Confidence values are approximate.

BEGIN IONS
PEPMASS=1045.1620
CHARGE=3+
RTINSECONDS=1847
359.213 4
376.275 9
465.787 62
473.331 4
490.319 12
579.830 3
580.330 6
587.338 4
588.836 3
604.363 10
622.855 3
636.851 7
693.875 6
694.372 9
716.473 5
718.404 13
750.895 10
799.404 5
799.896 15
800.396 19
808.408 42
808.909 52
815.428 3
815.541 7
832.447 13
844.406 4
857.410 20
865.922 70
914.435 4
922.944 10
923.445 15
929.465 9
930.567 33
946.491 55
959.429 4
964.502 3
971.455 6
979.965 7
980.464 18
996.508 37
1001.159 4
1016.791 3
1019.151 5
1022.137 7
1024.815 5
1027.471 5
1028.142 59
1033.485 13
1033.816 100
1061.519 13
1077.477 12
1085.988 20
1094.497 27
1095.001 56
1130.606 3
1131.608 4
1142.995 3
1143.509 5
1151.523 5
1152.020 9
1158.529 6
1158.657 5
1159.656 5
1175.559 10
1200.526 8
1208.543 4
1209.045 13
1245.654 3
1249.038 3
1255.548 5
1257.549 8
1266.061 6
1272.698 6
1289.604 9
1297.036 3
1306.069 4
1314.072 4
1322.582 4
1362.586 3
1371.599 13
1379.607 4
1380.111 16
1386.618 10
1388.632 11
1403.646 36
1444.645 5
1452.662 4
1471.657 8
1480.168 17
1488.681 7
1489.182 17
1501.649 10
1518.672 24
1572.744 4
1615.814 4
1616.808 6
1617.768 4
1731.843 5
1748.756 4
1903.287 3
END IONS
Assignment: [+229.1629]-EK[+229.1629]VDNNNNNDDNNNDNNNNNK[+229.1629] (0.99)
PTMs: a TMT 6/10/11-plex tag on the N-terminus, a TMT 6/10/11-plex tag on K2 and a TMT 6/10/11-plex tag on K21
Share of listed intensity explained: 63%
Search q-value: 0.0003
Protein match: Histone acetyltransferase (PF3D7_1118600, Q8III2)
Location: 82-102
Neutral mass: 3132.464 Da
Residues whose order the peaks leave open: none
Matched peaks: 376.275 (y1), 490.319 (y2), 604.363 (y3), 718.404 (y4), 832.447 (y5), 946.491 (y6), 1061.519 (y7), 1175.559 (y8), 1289.604 (y9), 1403.646 (y10), 1518.672 (y11), 359.213 (b1), 716.473 (b2), 815.541 (b3), 930.567 (b4), 465.787 (b4^2), 1158.657 (b6), 579.830 (b6^2), 1272.698 (b7), 636.851 (b7^2), 693.875 (b8^2), 750.895 (b9^2), 1615.814 (b10), 808.408 (b10^2), 865.922 (b11^2), 922.944 (b12^2), 979.965 (b13^2), 1094.497 (b15^2), 1151.523 (b16^2), 1208.543 (b17^2), 1322.582 (b19^2), 1379.607 (b20^2), 587.338 (y3-NH3), 815.428 (y5-NH3), 929.465 (y6-NH3), 1158.529 (y8-NH3), 1386.618 (y10-NH3), 1501.649 (y11-NH3), 799.404 (b10-H2O^2), 799.896 (b10-NH3^2), 857.410 (b11-NH3^2), 914.435 (b12-NH3^2), 971.455 (b13-NH3^2), 1085.988 (b15-NH3^2), 1314.072 (b19-NH3^2), 694.372 (b8^2 M+1), 800.396 (b10-NH3^2 M+1), 808.909 (b10^2 M+1), 923.445 (b12^2 M+1), 1095.001 (b15^2 M+1), 1152.020 (b16^2 M+1), 1159.656 (b6 M+1), 1616.808 (b10 M+1)

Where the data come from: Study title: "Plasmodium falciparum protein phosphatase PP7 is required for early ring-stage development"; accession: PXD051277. Source organism: Plasmodium falciparum 3D7. Experimental condition: strain: 3D7 DiCre PP7-HA:loxP; material: schizonts (saponin-lysed parasite pellet); medium: RPMI 1640 with Albumax II in human erythrocytes; extract: SMOAC phosphopeptide enrichment, basic reversed-phase fractionation; tmt channels: vehicle (DMSO) vs rapamycin-induced PP7 disruption, 5 each; fraction: fraction 4. Protease used: trypsin. Instrument: Orbitrap Eclipse; fragmentation: CID.